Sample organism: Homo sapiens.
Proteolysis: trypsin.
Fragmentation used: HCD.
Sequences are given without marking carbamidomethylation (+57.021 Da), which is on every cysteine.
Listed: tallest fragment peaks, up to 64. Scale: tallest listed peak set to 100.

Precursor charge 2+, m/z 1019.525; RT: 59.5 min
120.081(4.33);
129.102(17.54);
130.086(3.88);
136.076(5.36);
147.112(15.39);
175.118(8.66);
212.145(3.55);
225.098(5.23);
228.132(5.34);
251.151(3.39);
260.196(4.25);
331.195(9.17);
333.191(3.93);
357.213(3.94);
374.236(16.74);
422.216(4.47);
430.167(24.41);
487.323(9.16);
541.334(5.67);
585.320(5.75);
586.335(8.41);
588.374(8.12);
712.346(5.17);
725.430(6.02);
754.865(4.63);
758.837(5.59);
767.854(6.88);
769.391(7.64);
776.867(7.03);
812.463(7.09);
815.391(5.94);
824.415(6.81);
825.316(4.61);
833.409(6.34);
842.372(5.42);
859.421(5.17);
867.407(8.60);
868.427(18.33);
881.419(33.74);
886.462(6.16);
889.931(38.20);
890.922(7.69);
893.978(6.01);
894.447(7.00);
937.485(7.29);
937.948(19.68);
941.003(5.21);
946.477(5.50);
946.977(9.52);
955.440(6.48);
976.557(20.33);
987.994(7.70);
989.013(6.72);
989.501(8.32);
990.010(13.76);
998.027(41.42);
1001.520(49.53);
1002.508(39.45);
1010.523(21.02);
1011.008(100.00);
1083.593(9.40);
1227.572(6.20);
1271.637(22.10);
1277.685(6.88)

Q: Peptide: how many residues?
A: The peptide has 17 residues.

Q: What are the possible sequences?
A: (carb)-DRDHFQLGTLSHTLNIK [confident]

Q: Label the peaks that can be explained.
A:
  1011.008 precursor-17^2
  889.931 b15^2
  881.419 b15-17^2
  430.167 b3
  1010.523 precursor-18^2
  937.948 b16-17^2
  129.102 y1-18
  374.236 y3
  147.112 y1
  946.977 b16^2+i
  487.323 y4
  588.374 y5
  812.463 y7
  767.854 b13-17^2
  955.440 b7
  725.430 y6
  946.477 b16^2
  228.132 LN internal
  225.098 SH internal
  825.316 b6-17
  120.081 imm. F
  260.196 y2
  357.213 y3-17
  130.086 y1-17

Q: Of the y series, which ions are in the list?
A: y1, y2, y3, y4, y5, y6 and y7.